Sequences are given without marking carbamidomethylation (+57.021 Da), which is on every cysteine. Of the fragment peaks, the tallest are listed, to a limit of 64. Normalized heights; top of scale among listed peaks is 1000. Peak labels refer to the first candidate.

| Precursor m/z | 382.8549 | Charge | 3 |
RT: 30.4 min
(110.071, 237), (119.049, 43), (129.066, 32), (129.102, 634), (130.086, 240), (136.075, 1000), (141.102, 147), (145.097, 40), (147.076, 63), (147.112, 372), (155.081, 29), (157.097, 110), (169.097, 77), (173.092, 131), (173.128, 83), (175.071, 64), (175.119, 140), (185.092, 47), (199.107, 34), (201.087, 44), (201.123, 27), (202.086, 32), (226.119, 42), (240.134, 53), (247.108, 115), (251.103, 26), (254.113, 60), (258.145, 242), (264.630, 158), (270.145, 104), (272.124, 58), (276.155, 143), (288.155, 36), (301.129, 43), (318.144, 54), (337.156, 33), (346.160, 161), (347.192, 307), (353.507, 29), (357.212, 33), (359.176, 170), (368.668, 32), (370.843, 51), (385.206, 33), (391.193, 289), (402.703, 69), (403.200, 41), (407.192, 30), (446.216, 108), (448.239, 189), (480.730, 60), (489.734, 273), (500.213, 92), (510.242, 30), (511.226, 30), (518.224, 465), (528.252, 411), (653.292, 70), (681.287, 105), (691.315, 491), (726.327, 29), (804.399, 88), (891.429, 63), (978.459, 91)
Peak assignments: 110.071 = imm(H) | 136.075 = imm(Y) | 141.102 = a2 | 147.076 = int SS-CO | 157.097 = int PS-CO | 169.097 = b2 | 173.128 = int SI-CO | 175.071 = int SS | 175.119 = y1 | 185.092 = int PS | 201.123 = int SI | 254.113 = int PSS-H2O | 264.630 = y4++ | 270.145 = int SSI-H2O | 272.124 = int PSS | 288.155 = int SSI | 301.129 = int YH | 337.156 = y5-H2O++ | 346.160 = y5++ | 359.176 = y9+++ | 385.206 = int PSSI | 391.193 = y3 | 402.703 = y6++ | 446.216 = y7++ | 480.730 = y8-H2O++ | 489.734 = y8++ | 510.242 = y4-H2O | 511.226 = y4-NH3 | 528.252 = y4 | 691.315 = y5 | 804.399 = y6 | 891.429 = y7 | 978.459 = y8
Peptide matches:
#1 APSSIYHSER (99%)
Calculated monoisotopic mass: 1145.5465 Da; Error: -3.2 ppm; Share of listed intensity explained: 56%; Bond coverage: 8 of 9; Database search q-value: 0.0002; Organism: Glycine max; Measured neutral mass: 1145.543 Da; Order not fixed by the main ion series: S8-E9

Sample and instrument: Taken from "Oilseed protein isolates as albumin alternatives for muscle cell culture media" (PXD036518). Experimental condition: organism: Glycine max; material: soybean protein isolate; extract: alkaline extraction, acid precipitation, soluble at pH 7.2, ultrafiltration 3 kDa. Protease for the digest: trypsin. MS2 spectra: HCD, acquired on Orbitrap Exploris 480.